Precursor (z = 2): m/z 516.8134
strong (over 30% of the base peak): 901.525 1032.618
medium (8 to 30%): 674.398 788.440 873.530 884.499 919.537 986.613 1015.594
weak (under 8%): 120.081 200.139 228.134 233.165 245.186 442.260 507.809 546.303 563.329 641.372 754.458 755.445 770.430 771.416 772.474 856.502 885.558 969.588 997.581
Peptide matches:
* FLREKNLL - very strong
Monoisotopic mass: 1031.6128 Da | Precursor mass error: -0.5 ppm | Bond coverage: 6 of 7 | Neutral mass: 1031.612 Da | Stretches of unproven order: R3-E4
Peak identities:
120.081,immonium F
233.165,a2
245.186,y2
442.260,b7-H2O^2+
507.809,precursor-H2O^2+
546.303,b4
674.398,b5
754.458,y6-H2O
755.445,y6-NH3
770.430,b6-H2O
771.416,b6-NH3
772.474,y6
788.440,b6
873.530,a7
884.499,b7-NH3
885.558,y7
901.525,b7
1032.618,precursor

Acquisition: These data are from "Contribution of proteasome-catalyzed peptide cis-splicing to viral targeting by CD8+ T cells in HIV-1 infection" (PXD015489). The analysed material came from Homo sapiens. Sample conditions: strain: C8166; material: T cell line cells; treatment: uninfected; extract: HLA class I-bound peptides (W6/32 immunoprecipitation). Digestion enzyme: none used. The instrument was Orbitrap Fusion Lumos.